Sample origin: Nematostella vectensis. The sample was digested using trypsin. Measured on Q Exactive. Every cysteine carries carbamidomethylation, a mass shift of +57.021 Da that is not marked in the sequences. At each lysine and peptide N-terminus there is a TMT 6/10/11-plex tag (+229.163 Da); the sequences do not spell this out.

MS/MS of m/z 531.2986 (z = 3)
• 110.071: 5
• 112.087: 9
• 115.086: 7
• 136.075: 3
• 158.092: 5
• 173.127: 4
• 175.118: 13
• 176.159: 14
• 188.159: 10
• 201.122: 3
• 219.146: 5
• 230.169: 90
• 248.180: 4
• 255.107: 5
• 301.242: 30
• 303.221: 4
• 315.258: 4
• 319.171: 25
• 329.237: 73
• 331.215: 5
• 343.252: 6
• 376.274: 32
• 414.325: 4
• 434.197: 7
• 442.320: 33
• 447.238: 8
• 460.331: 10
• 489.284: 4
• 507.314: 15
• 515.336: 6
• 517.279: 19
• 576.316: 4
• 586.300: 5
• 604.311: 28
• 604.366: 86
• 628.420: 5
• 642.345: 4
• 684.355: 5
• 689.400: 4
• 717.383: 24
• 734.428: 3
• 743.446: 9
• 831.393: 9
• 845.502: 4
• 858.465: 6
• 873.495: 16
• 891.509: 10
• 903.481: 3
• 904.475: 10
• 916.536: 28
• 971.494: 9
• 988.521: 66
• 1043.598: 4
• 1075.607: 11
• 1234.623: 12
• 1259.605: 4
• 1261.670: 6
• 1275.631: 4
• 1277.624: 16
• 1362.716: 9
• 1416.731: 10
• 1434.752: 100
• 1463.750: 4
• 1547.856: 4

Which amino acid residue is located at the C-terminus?
It is lysine (K).

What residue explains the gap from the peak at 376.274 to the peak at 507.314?
It works out to 131.040, which fits methionine (M) (residue mass 131.040).

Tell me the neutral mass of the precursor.
The m/z less the proton mass (1.00728), all multiplied by 3, is 1590.874 Da.

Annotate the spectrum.
y1 at 376.274 | y2 at 507.314 | y3 at 604.366 | y7 at 1075.607 | y9 at 1261.670 | b1 at 331.215 | b3 at 517.279 | b4 at 604.311 | b6 at 873.495 | b7 at 988.521 | y5-17 at 858.465 | b4-18 at 586.300 | b7-17 at 971.494 | a1 at 303.221 | a3 at 489.284 | a4 at 576.316 | a6 at 845.502 | immonium R-17 at 112.087 | tag ion at 230.169

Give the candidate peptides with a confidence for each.
  TGESIRDPMK [0.99]

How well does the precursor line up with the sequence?
Calculation gives m/z 531.3008, hence an error of -4.1 ppm.

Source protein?
Syntaxin binding protein 1 (NEMVEDRAFT_v1g98056, A7RYS1), residues 353 to 362.

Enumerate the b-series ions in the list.
b1, b3, b4, b6 and b7.